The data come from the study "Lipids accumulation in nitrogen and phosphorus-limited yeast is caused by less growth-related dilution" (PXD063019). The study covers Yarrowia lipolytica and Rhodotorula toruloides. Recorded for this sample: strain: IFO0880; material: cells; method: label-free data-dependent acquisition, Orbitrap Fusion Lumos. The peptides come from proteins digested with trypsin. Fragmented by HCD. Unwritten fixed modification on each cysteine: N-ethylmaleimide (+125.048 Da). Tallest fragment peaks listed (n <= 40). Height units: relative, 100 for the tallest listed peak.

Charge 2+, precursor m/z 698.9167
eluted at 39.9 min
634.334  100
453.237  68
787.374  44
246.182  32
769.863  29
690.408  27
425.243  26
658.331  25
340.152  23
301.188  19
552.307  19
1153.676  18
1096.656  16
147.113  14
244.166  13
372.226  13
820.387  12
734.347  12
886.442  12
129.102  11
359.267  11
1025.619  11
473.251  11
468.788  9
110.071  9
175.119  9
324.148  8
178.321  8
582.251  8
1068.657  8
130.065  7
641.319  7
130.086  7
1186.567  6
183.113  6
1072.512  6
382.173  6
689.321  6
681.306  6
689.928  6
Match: RIIASGLATAAAGPK
Confidence in the match: strong, 90%
PTMs: none; Monoisotopic mass: 1395.8198 Da; Precursor error: -0.7 ppm; Share of listed intensity explained: 24%; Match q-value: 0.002; Order taken from the database: R1-A11
Identified fragments:
mz,ion
690.408,p-NH3(2+)
301.188,y3
1153.676,b13
1096.656,b12
147.113,y1
244.166,y2
372.226,y4
129.102,y1-H2O
1025.619,b11
468.788,b10-H2O(2+)
1068.657,a12
130.086,y1-NH3